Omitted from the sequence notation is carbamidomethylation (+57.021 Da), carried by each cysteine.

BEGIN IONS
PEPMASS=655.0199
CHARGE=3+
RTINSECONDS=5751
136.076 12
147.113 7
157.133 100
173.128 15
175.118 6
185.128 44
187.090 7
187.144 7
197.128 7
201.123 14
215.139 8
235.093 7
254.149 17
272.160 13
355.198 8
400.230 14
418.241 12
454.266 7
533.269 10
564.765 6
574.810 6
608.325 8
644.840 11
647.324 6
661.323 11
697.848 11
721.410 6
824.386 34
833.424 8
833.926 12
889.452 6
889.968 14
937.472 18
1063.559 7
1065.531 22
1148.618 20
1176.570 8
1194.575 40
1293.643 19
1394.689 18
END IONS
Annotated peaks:
m/z 147.113: y1 +K
m/z 418.241: y3 +RD
m/z 533.269: y4 +D
m/z 661.323: y5 +Q
m/z 824.386: y6 +Y
m/z 937.472: y7 +I
m/z 1065.531: y8 +Q
m/z 1194.575: y9 +E
m/z 1293.643: y10 +V
m/z 647.324: y10^2+
m/z 1394.689: y11 +T
m/z 697.848: y11^2+
m/z 833.424: y14^2+ +GTL
m/z 889.968: y15^2+ +L
m/z 185.128: b2 +AI
m/z 400.230: y3-18
m/z 1176.570: y9-18
m/z 157.133: a2
m/z 173.128: internal-TV-28
m/z 187.144: internal-TL-28
m/z 197.128: internal-TL-18
m/z 201.123: internal-TV
m/z 215.139: internal-TL
m/z 254.149: internal-LGT-18
m/z 272.160: internal-LGT
m/z 136.076: Imm-Y
m/z 833.926: y14^2+ M+1
Putative peptide: AILGTLTVEQIYQDRDK
Match confidence: 0.99
Molecular formula: C86H143N23O29; Calculated mass: 1962.0422 Da; Bond coverage: 12 of 16; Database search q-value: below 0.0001; Protein match: Flotillin (LOC127363465, A0A8P4KI06); Species: Dicentrarchus labrax; Observed mass: 1962.038 Da

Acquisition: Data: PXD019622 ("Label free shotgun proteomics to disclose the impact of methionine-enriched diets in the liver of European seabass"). Origin (species): Dicentrarchus labrax. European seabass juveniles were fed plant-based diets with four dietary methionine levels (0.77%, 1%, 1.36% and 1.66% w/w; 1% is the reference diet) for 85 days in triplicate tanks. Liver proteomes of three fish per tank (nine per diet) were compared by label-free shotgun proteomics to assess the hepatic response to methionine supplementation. Sample conditions: material: liver; time: 85 days of feeding. Peptides were generated by digestion with trypsin. The experiment used Q Exactive as its mass spectrometer.